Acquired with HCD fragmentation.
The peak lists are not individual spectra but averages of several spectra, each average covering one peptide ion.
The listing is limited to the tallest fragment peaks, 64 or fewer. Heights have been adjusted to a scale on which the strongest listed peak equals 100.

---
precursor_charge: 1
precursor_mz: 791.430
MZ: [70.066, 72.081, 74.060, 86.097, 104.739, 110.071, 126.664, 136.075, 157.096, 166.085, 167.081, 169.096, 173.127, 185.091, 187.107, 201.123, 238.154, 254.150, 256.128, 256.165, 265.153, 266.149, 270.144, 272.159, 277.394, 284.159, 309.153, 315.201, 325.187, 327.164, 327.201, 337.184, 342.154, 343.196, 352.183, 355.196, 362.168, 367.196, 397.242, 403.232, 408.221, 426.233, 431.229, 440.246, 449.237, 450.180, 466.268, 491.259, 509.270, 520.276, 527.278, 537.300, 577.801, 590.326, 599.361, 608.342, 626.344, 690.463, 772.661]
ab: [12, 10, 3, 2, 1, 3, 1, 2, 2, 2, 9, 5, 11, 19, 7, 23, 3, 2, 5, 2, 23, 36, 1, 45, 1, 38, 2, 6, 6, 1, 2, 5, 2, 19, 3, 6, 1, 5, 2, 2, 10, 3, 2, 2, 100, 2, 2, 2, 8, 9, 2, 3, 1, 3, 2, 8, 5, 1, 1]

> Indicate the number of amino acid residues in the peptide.
8 residues in total.

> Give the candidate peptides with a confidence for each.
1. TVAAPSVF (very high)

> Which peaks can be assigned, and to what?
166.085 (y1), 265.153 (y2), 352.183 (y3), 449.237 (y4), 520.276 (y5), 201.123 (b2), 272.159 (b3), 343.196 (b4), 440.246 (b5), 527.278 (b6), 626.344 (b7), 431.229 (y4-H2O), 325.187 (b4-H2O), 509.270 (b6-H2O), 608.342 (b7-H2O), 74.060 (a1), 173.127 (a2), 315.201 (a4), 157.096 (internal-PS-CO), 167.081 (internal-PS-H2O), 169.096 (internal-AP), 185.091 (internal-PS), 187.107 (internal-SV), 256.128 (internal-APS), 266.149 (internal-PSV-H2O), 284.159 (internal-PSV), 327.164 (internal-AAPS), 355.196 (internal-APSV), 70.066 (imm. P), 72.081 (imm. V)

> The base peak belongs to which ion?
The signal at m/z 449.237 is annotated y4: the last 4 residues (PSVF), charge 1+.

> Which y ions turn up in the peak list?
y1, y2, y3, y4 and y5.

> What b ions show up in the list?
b2, b3, b4, b5, b6 and b7.